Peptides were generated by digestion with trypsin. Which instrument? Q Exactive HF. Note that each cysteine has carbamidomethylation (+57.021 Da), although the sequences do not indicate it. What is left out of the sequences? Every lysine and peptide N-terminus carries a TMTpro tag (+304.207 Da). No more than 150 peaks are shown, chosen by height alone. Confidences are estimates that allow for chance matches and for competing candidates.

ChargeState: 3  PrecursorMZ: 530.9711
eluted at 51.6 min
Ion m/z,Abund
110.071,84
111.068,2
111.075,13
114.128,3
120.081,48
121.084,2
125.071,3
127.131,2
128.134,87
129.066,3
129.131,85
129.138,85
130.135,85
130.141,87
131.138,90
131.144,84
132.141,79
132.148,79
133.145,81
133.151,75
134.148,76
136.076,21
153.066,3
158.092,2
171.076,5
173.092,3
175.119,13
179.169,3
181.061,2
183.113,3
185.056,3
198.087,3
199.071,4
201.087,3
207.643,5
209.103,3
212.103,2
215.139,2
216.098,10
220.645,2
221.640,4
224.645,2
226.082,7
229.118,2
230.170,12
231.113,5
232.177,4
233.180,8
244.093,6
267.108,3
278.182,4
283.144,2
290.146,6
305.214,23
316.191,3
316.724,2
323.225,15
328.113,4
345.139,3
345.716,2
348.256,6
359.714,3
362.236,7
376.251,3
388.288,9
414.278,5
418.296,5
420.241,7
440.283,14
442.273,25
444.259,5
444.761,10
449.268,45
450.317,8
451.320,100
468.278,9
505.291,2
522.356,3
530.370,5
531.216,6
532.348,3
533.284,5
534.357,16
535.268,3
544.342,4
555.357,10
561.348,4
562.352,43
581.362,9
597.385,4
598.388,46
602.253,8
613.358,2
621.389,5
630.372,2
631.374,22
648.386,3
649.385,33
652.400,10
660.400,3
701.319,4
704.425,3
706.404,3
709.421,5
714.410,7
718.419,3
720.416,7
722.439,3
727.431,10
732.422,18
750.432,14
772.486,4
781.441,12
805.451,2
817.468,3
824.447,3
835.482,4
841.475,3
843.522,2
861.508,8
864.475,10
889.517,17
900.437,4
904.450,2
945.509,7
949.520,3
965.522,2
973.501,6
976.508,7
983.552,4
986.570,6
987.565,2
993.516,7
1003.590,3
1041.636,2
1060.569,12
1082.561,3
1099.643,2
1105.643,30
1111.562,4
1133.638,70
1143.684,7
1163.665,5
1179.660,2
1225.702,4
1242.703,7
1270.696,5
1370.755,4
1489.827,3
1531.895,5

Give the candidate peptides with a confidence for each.
GSLSTNEFK
Reliability: 99%

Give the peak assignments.
120.08 imm(F), 121.08 imm(F) isotope, 127.13 tag reporter, 128.13 tag reporter, 129.13 tag reporter, 129.14 tag reporter, 130.14 tag reporter, 130.14 tag reporter, 131.14 tag reporter, 131.14 tag reporter, 132.14 tag reporter, 132.15 tag reporter, 133.15 tag reporter, 133.15 tag reporter, 134.15 tag reporter, 305.21 tag ion, 345.14 internal-TNE, 362.24 b1, 449.27 b2, 451.32 y1, 534.36 a3, 544.34 b3-18, 562.35 b3, 581.36 y2-17, 598.39 y2, 621.39 a4, 631.37 b4-18, 649.39 b4, 709.42 y3-18, 722.44 a5, 727.43 y3, 732.42 b5-18, 750.43 b5, 824.45 y4-17, 841.48 y4, 864.48 b6, 965.52 a7, 993.52 b7

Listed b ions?
b1, b2, b3, b4, b5, b6 and b7.